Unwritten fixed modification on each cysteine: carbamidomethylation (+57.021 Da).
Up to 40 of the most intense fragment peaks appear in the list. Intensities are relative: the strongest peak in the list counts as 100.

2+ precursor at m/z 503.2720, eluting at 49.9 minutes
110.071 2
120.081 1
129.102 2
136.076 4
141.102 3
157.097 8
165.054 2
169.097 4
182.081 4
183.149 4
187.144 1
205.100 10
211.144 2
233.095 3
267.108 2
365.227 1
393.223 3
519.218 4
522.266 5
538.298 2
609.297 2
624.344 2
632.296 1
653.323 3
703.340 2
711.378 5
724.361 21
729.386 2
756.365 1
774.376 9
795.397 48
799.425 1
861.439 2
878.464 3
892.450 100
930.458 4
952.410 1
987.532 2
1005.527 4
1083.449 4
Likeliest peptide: LPAADRLSY, 99%
Calculated mass: 1004.5291 Da; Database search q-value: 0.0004; Precursor neutral mass: 1004.529 Da
Marked peaks: 892.450 is y8+ | 795.397 is y7+ | 724.361 is y6+ | 1005.527 is precursor+ | 182.081 is y1+ | 169.097 is int. PA | 183.149 is a2+ | 136.076 is imm(Y) | 653.323 is y5+ | 141.102 is int. PA-CO | 211.144 is b2+ | 538.298 is y4+ | 624.344 is b6+

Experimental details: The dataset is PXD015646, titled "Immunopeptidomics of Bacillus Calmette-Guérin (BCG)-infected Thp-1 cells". Sample conditions: organism: Homo sapiens infected with Mycobacterium bovis BCG; strain: THP-1; material: macrophage-like cells (PMA-differentiated); treatment: infection with BCG-GFP; extract: HLA class I-bound peptides (W6/32 immunoprecipitation); fraction: pooled odd HPLC fractions. Sample preparation did not include digestion with a protease. Instrument used: Orbitrap Fusion Lumos.